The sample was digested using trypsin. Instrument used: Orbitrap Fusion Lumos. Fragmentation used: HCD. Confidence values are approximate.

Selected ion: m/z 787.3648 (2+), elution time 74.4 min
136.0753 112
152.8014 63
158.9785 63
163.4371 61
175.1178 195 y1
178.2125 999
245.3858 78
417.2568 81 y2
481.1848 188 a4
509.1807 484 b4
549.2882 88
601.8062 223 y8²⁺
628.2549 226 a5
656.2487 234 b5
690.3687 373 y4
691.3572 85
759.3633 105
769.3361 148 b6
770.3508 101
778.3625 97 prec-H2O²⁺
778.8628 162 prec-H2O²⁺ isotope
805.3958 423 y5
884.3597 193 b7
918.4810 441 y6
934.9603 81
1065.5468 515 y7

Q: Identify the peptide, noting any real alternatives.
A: [Gln->pyro-Glu]-QMEHFLDSWK[GG]R
Estimated confidence: very high, 99%

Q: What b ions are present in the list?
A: b4, b5, b6 and b7.